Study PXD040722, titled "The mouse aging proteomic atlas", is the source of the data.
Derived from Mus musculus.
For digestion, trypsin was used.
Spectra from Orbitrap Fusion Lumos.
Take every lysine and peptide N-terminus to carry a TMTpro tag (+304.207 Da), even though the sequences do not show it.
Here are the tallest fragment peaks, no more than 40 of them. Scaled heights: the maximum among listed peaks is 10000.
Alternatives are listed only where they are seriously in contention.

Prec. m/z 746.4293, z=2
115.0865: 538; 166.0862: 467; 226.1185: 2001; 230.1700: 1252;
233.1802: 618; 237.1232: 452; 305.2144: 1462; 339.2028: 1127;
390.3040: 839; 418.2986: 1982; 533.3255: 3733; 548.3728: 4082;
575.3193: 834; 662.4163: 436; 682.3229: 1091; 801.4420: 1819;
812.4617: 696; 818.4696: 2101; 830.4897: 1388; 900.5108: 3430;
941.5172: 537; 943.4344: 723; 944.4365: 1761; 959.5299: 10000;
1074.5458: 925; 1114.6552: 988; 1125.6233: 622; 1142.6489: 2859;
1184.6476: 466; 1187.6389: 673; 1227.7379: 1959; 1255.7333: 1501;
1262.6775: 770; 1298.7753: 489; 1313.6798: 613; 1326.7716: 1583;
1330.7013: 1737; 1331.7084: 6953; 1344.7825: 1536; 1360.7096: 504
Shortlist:
1) LDERVPQIAF (99%)
PTMs: only the fixed ones; Calculated monoisotopic mass: 1490.8418 Da; Precursor error: +1.5 ppm; Cleavages seen: 8 of 9; Protein match: Collagen alpha-3(VI) chain (Col6a3, E9PWQ3); Position in protein: 1736-1745; Organism: Mus musculus; Neutral mass: 1490.844 Da; Termini: one end was not made by the enzyme; Order not shown by the fragments: P6-Q7
Peak identities: y1 166.0862, y2 237.1232, y5 575.3193, y7 830.4897, y8 959.5299, b1 418.2986, b2 533.3255, b4 818.4696, b7 1142.6489, b8 1255.7333, b9 1326.7716, y8-H2O 941.5172, b4-NH3 801.4420, b5-NH3 900.5108, b7-NH3 1125.6233, a1 390.3040, a7 1114.6552, a8 1227.7379, a9 1298.7753, int. PQ 226.1185, int. PQI 339.2028, intact tag 305.2144